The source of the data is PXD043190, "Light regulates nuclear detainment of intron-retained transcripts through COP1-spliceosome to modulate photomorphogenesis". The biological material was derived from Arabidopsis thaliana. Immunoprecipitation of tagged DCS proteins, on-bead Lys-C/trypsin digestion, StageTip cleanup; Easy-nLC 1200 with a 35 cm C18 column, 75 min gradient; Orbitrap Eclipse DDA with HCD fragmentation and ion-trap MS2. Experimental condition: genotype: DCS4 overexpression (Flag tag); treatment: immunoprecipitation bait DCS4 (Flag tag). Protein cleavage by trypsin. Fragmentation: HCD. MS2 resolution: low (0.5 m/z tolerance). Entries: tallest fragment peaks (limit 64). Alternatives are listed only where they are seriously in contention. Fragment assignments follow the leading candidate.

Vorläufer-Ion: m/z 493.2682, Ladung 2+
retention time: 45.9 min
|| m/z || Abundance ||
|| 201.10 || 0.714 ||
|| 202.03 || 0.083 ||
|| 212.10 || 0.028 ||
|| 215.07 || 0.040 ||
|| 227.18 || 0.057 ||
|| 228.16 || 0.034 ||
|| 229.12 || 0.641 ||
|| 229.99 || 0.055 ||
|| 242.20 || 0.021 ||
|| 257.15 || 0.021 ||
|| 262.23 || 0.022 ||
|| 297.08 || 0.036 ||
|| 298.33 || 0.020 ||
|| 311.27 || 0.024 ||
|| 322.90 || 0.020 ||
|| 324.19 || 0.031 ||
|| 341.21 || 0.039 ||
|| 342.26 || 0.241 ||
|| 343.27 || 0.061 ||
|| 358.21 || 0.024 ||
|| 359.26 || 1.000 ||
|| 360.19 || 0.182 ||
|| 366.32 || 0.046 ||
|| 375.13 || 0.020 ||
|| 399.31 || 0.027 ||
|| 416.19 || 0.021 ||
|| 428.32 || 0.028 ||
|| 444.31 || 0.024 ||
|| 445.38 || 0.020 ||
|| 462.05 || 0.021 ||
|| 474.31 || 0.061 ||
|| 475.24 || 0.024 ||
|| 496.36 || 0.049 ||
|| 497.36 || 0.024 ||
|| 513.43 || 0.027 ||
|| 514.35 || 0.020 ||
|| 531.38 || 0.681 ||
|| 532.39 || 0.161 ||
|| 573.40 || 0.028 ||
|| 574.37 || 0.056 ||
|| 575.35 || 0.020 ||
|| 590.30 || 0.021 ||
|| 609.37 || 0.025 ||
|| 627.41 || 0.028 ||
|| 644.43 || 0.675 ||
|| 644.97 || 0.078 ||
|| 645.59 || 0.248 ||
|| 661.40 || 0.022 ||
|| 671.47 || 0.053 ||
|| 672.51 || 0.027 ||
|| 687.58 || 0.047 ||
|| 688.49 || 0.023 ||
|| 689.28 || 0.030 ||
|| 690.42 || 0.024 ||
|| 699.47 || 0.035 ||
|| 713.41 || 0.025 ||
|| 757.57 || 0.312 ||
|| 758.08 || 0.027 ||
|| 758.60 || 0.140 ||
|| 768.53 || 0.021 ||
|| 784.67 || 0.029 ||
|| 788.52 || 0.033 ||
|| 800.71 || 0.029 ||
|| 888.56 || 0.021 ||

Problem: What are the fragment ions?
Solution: {"262.23": "y2", "359.26": "y3", "474.31": "y4", "531.38": "y5", "644.43": "y6", "757.57": "y7", "229.12": "b2", "342.26": "b3", "324.19": "b3-18", "609.37": "b6-18", "201.10": "a2", "360.19": "y3 M+1", "475.24": "y4 M+1", "532.39": "y5 M+1"}

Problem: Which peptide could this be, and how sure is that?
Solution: DLLLGDPSR
Estimated confidence: 99%
Lower-ranked matches: -

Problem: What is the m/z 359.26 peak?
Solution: The ion observed at m/z 359.26 is y3. It represents the last 3 residues (PSR), charge 1+.

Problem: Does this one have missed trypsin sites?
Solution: No, none.